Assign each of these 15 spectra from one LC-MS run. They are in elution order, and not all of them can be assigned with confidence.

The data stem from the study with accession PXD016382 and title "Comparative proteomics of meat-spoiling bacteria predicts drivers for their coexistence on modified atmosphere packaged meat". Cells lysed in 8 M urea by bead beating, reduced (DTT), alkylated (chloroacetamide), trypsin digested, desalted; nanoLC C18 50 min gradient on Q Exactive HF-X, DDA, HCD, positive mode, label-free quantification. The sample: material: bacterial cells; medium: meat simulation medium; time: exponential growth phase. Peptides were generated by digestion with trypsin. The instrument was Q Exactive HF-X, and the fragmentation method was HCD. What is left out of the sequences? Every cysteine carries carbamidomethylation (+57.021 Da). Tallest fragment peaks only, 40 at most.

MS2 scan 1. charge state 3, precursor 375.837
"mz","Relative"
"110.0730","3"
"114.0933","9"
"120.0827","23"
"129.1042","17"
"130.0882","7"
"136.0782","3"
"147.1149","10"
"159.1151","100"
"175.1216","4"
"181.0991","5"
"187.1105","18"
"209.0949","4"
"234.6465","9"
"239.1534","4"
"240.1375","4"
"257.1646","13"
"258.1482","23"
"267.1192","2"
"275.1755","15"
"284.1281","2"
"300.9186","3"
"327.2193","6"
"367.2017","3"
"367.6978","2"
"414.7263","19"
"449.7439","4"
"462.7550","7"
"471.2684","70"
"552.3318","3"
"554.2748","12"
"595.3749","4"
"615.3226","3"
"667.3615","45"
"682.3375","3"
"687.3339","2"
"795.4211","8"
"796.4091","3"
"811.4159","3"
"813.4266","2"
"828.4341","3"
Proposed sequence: no reliable match

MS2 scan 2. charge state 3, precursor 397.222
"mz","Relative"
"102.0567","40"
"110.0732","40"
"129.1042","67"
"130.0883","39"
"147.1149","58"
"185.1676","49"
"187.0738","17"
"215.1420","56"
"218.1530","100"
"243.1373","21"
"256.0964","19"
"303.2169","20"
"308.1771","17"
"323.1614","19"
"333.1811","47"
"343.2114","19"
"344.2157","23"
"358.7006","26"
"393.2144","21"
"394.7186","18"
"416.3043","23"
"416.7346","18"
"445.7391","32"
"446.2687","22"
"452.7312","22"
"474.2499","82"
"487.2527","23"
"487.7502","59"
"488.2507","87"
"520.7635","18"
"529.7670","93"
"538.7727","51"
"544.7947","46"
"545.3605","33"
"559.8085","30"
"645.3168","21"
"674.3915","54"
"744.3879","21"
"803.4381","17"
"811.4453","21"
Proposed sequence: unknown

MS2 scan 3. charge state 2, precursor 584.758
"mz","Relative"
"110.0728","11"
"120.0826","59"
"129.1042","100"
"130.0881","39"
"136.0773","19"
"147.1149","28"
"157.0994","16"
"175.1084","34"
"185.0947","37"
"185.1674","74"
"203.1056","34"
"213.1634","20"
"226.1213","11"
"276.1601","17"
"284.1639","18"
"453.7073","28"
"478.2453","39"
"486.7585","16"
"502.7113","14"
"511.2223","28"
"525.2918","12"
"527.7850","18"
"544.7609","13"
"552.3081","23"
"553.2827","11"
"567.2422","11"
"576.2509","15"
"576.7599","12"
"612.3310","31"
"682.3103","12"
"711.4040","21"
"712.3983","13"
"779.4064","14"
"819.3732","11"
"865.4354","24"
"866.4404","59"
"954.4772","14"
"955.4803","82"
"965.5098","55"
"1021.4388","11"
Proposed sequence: unassigned

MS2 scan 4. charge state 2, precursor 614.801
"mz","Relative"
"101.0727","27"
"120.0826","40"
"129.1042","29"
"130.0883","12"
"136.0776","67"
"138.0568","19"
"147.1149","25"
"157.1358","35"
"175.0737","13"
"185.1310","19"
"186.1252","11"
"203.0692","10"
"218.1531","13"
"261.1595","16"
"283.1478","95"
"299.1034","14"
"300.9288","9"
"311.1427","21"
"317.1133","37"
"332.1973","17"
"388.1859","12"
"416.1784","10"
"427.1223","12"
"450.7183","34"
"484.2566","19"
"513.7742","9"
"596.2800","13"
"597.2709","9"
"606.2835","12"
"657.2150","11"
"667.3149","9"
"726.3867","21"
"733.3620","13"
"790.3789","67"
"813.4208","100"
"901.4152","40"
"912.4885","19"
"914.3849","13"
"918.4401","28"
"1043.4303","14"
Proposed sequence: unidentified

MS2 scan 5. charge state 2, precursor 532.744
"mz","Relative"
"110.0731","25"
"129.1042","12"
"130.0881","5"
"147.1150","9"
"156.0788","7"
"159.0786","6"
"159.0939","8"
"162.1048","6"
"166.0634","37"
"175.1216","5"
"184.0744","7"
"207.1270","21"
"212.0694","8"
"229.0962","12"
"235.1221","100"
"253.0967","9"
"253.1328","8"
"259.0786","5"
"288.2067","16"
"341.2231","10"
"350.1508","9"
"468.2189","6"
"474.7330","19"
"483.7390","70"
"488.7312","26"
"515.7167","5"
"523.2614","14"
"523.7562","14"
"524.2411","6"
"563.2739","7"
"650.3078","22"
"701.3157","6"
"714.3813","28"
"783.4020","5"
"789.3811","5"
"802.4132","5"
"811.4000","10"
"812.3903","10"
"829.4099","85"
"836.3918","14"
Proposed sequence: NNWSTDAEK, probability 90%
Annotation: y1-H2O+ at 129.10, y1-NH3+ at 130.09, y1+ at 147.12, imm. W at 159.09, b2-NH3+ at 212.07, b2+ at 229.10, y5+ at 563.27, y6+ at 650.31, y7+ at 836.39

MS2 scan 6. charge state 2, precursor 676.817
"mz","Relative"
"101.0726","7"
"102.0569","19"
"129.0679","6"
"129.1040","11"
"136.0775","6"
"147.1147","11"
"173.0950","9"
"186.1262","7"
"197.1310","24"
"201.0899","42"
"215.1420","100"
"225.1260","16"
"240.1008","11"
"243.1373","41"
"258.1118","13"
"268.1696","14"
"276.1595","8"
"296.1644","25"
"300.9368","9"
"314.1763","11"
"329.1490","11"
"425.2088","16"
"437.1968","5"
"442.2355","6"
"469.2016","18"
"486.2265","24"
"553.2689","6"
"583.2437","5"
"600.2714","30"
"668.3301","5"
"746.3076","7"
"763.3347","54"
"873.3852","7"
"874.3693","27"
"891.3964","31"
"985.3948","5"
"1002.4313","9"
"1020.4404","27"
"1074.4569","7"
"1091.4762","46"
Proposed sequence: none found

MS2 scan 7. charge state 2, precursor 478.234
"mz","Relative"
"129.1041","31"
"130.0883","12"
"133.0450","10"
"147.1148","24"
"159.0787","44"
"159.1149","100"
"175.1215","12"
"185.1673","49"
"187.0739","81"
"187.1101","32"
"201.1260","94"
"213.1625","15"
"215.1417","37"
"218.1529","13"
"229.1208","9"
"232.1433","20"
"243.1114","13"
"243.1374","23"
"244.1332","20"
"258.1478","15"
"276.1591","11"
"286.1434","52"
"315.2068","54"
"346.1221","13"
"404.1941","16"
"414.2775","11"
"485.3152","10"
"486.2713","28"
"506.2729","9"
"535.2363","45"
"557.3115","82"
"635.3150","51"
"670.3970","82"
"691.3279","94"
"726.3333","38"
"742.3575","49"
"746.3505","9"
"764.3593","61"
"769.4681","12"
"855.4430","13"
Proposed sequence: no peptide assigned

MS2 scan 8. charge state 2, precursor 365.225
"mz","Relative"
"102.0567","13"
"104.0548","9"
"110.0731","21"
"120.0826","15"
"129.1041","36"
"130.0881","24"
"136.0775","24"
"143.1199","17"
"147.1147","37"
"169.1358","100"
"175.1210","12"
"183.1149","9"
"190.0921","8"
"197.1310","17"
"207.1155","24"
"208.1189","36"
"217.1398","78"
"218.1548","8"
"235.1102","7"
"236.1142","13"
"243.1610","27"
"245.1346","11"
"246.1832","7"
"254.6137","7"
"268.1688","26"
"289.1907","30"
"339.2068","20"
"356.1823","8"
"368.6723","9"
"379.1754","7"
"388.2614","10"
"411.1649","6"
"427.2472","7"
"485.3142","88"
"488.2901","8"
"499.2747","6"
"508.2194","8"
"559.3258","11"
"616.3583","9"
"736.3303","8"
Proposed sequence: IMPVAAK, probability 90%
Annotation: imm. M at 104.05, y1-H2O+ at 129.10, y1-NH3+ at 130.09, y1+ at 147.11, a2+ at 217.14, y2+ at 218.15, y5++ at 243.16, b2+ at 245.13, PVA internal at 268.17, y3+ at 289.19, PVAA internal at 339.21, y4+ at 388.26, y5+ at 485.31, y6+ at 616.36

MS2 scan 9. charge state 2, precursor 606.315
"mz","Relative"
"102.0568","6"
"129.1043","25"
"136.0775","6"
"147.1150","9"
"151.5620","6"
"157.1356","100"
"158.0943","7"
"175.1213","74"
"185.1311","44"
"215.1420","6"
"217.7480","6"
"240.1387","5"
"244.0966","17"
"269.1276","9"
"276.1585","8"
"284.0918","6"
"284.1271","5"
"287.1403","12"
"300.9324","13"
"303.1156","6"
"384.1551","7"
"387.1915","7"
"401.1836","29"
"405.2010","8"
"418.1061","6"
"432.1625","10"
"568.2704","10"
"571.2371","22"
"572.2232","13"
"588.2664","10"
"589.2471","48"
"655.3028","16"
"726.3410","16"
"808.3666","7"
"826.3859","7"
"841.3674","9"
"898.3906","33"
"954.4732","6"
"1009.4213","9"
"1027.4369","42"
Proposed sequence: unassigned

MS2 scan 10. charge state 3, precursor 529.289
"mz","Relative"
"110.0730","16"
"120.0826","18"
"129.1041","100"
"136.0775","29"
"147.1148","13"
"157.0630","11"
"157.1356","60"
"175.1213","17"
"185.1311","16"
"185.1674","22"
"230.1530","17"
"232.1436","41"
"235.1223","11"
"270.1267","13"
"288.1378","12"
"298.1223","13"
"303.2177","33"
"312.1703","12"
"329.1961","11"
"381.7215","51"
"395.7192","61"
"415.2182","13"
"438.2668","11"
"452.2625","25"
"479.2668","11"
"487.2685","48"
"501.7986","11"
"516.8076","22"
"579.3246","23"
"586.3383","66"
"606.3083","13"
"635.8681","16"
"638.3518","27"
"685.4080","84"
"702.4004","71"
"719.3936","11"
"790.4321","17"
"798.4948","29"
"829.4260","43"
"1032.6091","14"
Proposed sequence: EWLVTKPNEADKR, probability 95%
Annotation: y1+ at 175.12, a2+ at 288.14, b2-H2O+ at 298.12, y2+ at 303.22, y7++ at 415.22, y8++ at 479.27, y10++ at 579.32, y11++ at 635.87, y7+ at 829.43
Another precursor seems to contribute: ALKDQPHIVVGTPGR/3 at m/z 529.98, with b2+ at 185.13, y2+ at 232.14, y3+ at 329.20, y5+ at 487.27, y6+ at 586.34, y7+ at 685.41, b7+ at 790.43, y8+ at 798.49, y10+ at 1032.61

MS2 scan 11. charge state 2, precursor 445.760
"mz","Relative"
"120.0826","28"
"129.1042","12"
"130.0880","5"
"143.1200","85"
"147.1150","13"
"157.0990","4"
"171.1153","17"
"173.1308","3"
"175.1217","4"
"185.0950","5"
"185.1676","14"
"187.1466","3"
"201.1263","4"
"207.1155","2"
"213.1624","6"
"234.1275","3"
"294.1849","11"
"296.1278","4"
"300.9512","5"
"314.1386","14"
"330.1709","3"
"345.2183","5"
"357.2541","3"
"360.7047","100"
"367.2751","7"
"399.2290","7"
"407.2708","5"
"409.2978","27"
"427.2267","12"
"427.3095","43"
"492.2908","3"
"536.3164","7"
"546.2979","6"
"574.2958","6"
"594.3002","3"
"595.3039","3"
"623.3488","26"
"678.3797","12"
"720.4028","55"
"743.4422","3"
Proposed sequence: GLPSEIFK, probability 95%
Annotation: imm. F at 120.08, y1-H2O+ at 129.10, y1-NH3+ at 130.09, a2+ at 143.12, y1+ at 147.12, PS-CO internal at 157.10, b2+ at 171.12, PS internal at 185.10, y2+ at 294.18, PSE-H2O internal at 296.13, PSE internal at 314.14, SEI internal at 330.17, y6++ at 360.70, y3+ at 407.27, LPSE internal at 427.23, y4+ at 536.32, PSEIF internal at 574.30, y5+ at 623.35, y6+ at 720.40

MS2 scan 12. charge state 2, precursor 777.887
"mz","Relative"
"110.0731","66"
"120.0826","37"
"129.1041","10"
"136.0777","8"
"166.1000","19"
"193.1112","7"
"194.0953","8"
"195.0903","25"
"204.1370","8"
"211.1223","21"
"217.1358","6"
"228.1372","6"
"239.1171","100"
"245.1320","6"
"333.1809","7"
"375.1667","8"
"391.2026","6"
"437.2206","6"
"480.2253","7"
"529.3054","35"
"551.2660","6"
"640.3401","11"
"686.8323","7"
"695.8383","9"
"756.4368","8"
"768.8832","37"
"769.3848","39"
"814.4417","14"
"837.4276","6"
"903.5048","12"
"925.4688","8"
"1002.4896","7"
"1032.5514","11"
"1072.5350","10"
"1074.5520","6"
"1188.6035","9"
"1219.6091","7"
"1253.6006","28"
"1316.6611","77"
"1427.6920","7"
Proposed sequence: YENQNAFLSLEAR, probability 60%; alternatively other, probability 40%
Annotation: imm. F at 120.08, imm. Y at 136.08, precursor-H2O++ at 768.88, precursor-H2O++ iso1 at 769.38

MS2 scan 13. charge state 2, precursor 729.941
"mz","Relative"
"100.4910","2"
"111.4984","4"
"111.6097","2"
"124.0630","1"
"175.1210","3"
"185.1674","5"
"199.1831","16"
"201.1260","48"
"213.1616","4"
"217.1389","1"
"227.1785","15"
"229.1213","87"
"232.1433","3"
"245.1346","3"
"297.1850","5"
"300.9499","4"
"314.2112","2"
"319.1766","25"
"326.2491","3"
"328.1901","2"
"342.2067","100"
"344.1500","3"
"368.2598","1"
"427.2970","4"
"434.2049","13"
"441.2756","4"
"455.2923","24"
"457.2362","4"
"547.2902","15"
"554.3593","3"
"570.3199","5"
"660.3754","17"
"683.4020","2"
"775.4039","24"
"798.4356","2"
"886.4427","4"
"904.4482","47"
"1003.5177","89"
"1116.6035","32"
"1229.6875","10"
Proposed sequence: not identified

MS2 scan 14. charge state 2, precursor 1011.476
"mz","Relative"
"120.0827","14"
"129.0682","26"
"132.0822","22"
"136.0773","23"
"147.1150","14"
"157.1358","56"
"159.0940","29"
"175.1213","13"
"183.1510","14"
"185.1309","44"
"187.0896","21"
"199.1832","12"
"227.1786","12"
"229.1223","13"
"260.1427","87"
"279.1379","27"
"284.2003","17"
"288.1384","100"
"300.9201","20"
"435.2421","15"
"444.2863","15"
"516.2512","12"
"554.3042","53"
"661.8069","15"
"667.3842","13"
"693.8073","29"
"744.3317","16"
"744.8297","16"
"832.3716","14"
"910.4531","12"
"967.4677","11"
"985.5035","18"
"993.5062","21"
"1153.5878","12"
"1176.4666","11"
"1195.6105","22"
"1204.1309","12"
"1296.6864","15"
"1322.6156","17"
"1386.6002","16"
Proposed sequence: not identified

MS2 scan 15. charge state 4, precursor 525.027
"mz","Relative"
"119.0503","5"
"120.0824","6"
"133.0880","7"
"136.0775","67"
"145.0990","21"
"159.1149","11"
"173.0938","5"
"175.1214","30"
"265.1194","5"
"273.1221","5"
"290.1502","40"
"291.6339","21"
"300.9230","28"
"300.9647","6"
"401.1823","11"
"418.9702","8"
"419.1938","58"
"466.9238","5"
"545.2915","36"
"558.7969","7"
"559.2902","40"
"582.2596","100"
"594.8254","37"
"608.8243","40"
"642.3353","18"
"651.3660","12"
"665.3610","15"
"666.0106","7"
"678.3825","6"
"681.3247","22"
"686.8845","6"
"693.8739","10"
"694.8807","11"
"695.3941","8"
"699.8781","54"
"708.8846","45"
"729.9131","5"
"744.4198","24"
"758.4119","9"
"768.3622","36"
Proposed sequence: not identified